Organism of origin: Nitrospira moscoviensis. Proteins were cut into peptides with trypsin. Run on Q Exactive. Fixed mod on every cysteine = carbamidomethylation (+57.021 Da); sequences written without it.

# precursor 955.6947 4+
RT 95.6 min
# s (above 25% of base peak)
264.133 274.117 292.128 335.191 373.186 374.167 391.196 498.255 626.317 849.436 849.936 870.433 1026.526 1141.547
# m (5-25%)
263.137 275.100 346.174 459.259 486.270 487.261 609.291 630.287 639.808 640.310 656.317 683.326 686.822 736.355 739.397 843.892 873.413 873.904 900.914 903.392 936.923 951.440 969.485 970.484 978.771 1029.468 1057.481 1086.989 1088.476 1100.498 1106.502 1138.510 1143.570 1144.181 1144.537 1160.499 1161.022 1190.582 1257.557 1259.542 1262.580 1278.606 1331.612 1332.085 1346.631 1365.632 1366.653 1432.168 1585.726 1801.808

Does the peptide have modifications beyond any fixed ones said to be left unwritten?
Modifications to report: none.

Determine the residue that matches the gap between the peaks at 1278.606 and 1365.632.
They sit 87.026 apart, and that matches serine (S) (residue mass 87.032).

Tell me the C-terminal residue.
That is lysine (K).

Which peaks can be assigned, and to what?
335.191 y3, 498.255 y4, 626.317 y5, 739.397 y6, 870.433 y7, 1026.526 y9, 1141.547 y10, 1278.606 y11, 639.808 y11++, 1365.632 y12, 683.326 y12++, 1585.726 y14, 843.892 y15++, 900.914 y16++, 1029.468 y18++, 1086.989 y19++, 1257.557 y22++, 292.128 b2, 391.196 b3, 609.291 y5-NH3, 274.117 b2-H2O, 275.100 b2-NH3, 373.186 b3-H2O, 374.167 b3-NH3, 486.270 b4-H2O, 873.413 b15-NH3++, 1262.580 b22-H2O++, 264.133 a2, 951.440 parent-NH3++++, 263.137 YV internal, 640.310 y11++ iso1

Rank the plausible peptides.
QYVIFGNHSLFGHFDWANTGYSHDGVMLQYSTK (confidence 99%)